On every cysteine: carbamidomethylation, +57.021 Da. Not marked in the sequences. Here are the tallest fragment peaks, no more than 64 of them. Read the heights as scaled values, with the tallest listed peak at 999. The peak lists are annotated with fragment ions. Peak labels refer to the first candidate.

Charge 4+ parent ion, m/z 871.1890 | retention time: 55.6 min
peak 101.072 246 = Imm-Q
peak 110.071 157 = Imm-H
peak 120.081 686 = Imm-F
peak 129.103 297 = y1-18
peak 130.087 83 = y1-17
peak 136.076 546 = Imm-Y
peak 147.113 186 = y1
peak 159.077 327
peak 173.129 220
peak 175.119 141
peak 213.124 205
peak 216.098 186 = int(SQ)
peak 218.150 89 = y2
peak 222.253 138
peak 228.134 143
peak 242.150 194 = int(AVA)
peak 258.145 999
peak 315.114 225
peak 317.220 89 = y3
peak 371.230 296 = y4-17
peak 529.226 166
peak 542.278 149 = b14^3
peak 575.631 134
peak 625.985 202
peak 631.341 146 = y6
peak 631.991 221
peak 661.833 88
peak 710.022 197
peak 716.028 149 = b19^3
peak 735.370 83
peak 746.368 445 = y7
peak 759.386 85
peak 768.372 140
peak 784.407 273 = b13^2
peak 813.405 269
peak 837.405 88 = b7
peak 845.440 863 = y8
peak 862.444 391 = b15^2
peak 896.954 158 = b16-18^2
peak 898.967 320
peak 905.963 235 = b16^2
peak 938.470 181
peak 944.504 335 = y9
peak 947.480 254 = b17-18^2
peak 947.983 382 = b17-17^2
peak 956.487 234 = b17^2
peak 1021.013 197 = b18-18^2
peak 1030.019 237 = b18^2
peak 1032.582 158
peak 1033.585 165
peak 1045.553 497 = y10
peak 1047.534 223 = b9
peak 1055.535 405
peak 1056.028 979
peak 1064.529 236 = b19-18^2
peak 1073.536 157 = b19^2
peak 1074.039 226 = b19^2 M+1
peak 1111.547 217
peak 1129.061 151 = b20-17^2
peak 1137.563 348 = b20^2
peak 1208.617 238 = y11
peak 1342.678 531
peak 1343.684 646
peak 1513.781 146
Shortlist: {"RFTCSGKPIHHFVGVSTFSQYTVVDENAVAK": "firm, 99%"}
Chemical formula: C156H237N43O46S | Calculated mass: 3480.7249 Da | Intensity explained: 56% | Cleavages seen: 18 of 30 | Protein: Alcohol dehydrogenase 1C (ADH1C, P00326) | Taxon: Homo sapiens | Precursor neutral mass: 3480.727 Da | Residues whose order the peaks leave open: R1-K7, P8-I9, H10-V13, E26-A28

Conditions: The sample was sourced from Homo sapiens. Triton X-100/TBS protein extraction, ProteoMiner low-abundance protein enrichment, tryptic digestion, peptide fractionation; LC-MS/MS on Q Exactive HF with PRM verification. Sample details: material: liver tissue; method: LC-MS/MS, Q Exactive HF. enzyme=trypsin. Fragmentation by HCD.